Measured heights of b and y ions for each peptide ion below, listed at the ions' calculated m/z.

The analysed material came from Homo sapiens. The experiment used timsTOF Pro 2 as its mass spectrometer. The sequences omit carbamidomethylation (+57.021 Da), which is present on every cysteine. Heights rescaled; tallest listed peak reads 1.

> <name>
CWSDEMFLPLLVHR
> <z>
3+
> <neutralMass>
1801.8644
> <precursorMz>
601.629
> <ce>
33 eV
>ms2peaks
mz:367.737 int:0.73 y6++
mz:411.246 int:0.55 y3+
mz:524.330 int:0.39 y4+
mz:678.219 int:0.41 b5+
mz:734.467 int:1.00 y6+
mz:809.259 int:0.28 b6+
mz:847.551 int:0.27 y7+
mz:956.328 int:0.12 b7+

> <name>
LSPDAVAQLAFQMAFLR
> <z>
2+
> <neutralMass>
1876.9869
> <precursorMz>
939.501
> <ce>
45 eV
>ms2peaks
mz:413.203 int:0.37 b4+
mz:435.271 int:0.92 y3+
mz:484.240 int:0.48 b5+
mz:506.309 int:0.54 y4+
mz:583.309 int:0.50 b6+
mz:637.349 int:0.51 y5+
mz:654.346 int:1.00 b7+
mz:765.408 int:0.65 y6+
mz:782.404 int:0.39 b8+
mz:895.488 int:0.48 b9+
mz:912.476 int:0.54 y7+
mz:966.525 int:0.49 b10+
mz:983.513 int:0.71 y8+
mz:1096.597 int:0.61 y9+
mz:1113.594 int:0.27 b11+
mz:1224.656 int:0.43 y10+
mz:1241.652 int:0.27 b12+
mz:1295.693 int:0.19 y11+
mz:1394.761 int:0.44 y12+

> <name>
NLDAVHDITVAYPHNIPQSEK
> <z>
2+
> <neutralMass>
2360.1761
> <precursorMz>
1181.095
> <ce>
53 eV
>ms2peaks
mz:650.326 int:0.90 b6+
mz:701.383 int:0.97 y6+
mz:765.353 int:0.81 b7+
mz:878.437 int:0.96 b8+
mz:952.485 int:0.57 y8+
mz:1049.537 int:0.96 y9+
mz:1149.590 int:1.00 b11+

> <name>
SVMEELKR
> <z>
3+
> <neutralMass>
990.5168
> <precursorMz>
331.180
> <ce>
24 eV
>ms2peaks
mz:303.214 int:0.18 y2+
mz:416.298 int:0.12 y3+
mz:545.341 int:0.40 y4+
mz:674.383 int:1.00 y5+
mz:805.424 int:0.30 y6+

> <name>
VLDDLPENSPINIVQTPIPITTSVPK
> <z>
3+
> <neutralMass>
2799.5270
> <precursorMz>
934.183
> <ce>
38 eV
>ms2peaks
mz:213.160 int:0.33 b2+
mz:244.166 int:0.60 y2+
mz:430.266 int:0.29 y4+
mz:443.214 int:0.59 b4+
mz:526.821 int:0.45 y10++
mz:531.314 int:0.14 y5+
mz:556.298 int:0.75 b5+
mz:577.345 int:0.56 y11++
mz:632.361 int:0.66 y6+
mz:641.374 int:0.59 y12++
mz:653.350 int:0.45 b6+
mz:690.909 int:0.64 y13++
mz:745.445 int:0.13 y7+
mz:782.393 int:0.59 b7+
mz:804.472 int:0.50 y15++
mz:842.498 int:1.00 y8+
mz:861.014 int:0.65 y16++
mz:896.436 int:0.38 b8+
mz:909.540 int:0.30 y17++
mz:953.056 int:0.33 y18++
mz:955.582 int:0.30 y9+
mz:983.468 int:0.33 b9+
mz:1052.635 int:0.72 y10+
mz:1080.521 int:0.06 b10+
mz:1123.126 int:0.06 y21++
mz:1153.683 int:0.44 y11+
mz:1179.668 int:0.59 y22++
mz:1193.605 int:0.28 b11+
mz:1281.741 int:0.12 y12+
mz:1307.648 int:0.35 b12+
mz:1420.732 int:0.30 b13+
mz:1519.800 int:0.05 b14+
mz:1647.859 int:0.06 b15+

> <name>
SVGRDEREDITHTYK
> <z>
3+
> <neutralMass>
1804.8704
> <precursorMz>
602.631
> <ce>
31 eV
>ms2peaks
mz:515.257 int:0.75 b5+
mz:522.739 int:0.83 b9++
mz:548.283 int:0.65 y4+
mz:629.805 int:1.00 b11++
mz:644.300 int:0.46 b6+
mz:646.318 int:0.90 y10++
mz:649.330 int:0.56 y5+
mz:698.334 int:0.61 b12++
mz:748.858 int:0.63 b13++
mz:762.414 int:0.24 y6+
mz:830.390 int:0.75 b14++
mz:1044.470 int:0.68 b9+

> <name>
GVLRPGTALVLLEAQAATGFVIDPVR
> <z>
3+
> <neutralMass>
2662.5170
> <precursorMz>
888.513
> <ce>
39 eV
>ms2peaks
mz:371.240 int:0.48 y3+
mz:433.266 int:0.66 b9++
mz:482.801 int:0.30 b10++
mz:486.267 int:0.05 y4+
mz:539.343 int:0.56 b11++
mz:595.885 int:1.00 b12++
mz:599.351 int:0.45 y5+
mz:660.406 int:0.53 b13++
mz:695.924 int:0.55 b14++
mz:752.441 int:0.27 b8+
mz:759.954 int:0.33 b15++
mz:795.472 int:0.64 b16++
mz:845.488 int:0.30 y7+
mz:865.525 int:0.36 b9+
mz:902.509 int:0.56 y8+
mz:964.594 int:0.33 b10+
mz:983.560 int:0.74 b20++
mz:1003.557 int:0.38 y9+
mz:1033.094 int:0.52 b21++
mz:1074.594 int:0.14 y10+
mz:1077.678 int:0.25 b11+
mz:1145.631 int:0.40 y11+
mz:1319.805 int:0.31 b13+

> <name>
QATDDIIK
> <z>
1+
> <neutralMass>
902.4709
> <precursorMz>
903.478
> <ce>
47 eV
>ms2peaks
mz:373.281 int:0.40 y3+
mz:416.178 int:0.84 b4+
mz:488.308 int:1.00 y4+
mz:531.205 int:0.21 b5+
mz:644.289 int:0.49 b6+
mz:704.383 int:0.55 y6+
mz:757.373 int:0.65 b7+
mz:775.420 int:0.23 y7+

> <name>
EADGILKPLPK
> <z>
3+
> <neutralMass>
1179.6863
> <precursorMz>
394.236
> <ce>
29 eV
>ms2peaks
mz:244.166 int:1.00 y2+
mz:454.302 int:0.56 y4+
mz:582.397 int:0.34 y5+
mz:695.481 int:0.60 y6+
mz:808.565 int:0.37 y7+
mz:824.451 int:0.23 b8+
mz:980.614 int:0.26 y9+

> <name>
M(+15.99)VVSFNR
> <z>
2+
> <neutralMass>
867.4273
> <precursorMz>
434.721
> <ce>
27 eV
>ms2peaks
mz:433.212 int:0.60 b4+
mz:436.230 int:1.00 y3+
mz:523.262 int:0.50 y4+
mz:622.331 int:0.15 y5+
mz:721.399 int:0.36 y6+

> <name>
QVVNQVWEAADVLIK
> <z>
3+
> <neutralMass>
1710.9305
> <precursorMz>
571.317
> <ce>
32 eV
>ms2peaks
mz:327.203 int:0.25 b3+
mz:373.281 int:0.22 y3+
mz:441.246 int:0.06 b4+
mz:472.349 int:0.18 y4+
mz:569.304 int:0.36 b5+
mz:572.324 int:0.35 y10++
mz:587.376 int:0.38 y5+
mz:658.413 int:0.40 y6+
mz:668.373 int:0.27 b6+
mz:729.451 int:0.76 y7+
mz:854.452 int:0.28 b7+
mz:858.493 int:1.00 y8+
mz:983.495 int:0.29 b8+
mz:1044.572 int:0.32 y9+
mz:1143.641 int:0.23 y10+
mz:1452.748 int:0.03 b13+